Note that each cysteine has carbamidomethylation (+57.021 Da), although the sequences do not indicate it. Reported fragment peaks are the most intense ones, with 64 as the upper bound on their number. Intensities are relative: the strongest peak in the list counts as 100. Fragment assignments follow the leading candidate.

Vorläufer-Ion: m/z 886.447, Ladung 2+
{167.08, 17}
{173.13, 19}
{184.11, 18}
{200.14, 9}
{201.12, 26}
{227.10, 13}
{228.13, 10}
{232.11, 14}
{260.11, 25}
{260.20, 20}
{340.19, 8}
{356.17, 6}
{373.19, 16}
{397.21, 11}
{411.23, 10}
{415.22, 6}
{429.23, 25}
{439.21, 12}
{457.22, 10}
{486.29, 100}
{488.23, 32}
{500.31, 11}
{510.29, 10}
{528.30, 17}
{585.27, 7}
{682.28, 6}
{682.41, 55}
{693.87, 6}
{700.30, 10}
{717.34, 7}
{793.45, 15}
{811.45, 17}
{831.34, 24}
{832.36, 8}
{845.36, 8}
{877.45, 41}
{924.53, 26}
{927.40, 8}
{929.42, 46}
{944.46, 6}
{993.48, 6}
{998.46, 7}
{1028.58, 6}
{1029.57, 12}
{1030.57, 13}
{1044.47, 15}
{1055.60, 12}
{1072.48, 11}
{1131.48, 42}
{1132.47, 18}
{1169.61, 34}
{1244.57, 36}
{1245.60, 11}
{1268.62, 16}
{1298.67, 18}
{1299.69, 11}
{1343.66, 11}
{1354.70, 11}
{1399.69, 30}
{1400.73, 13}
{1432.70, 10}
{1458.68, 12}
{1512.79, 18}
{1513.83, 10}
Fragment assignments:
260.20	y2+
486.29	y4+
682.41	y6+
811.45	y7+
924.53	y8+
1055.60	y9+
528.30	y9++
1169.61	y10+
1298.67	y11+
1399.69	y12+
1512.79	y13+
260.11	b2+
373.19	b3+
793.45	y7-H2O+
356.17	b3-NH3+
457.22	b4-NH3+
585.27	b5-H2O+
700.30	b6-NH3+
831.34	b7-NH3+
1072.48	b9-H2O+
1268.62	b11-H2O+
232.11	a2+
877.45	precursor-H2O++
227.10	EP internal
340.19	LEP internal
What it could be:
- QMLTENMLEPVPELK | 99%
Elemental formula: C77H130N18O25S2 | Share of listed intensity explained: 50% | Backbone bonds with an ion: 10 of 14 | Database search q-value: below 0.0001

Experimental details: Source organism: Cricetulus griseus. Sample details: strain: CHO-K1 (monoclonal antibody producing); material: cells; medium: SFM-II; treatment: 37 °C (no shift). The proteins were cleaved with trypsin. Acquired on Orbitrap Eclipse with HCD.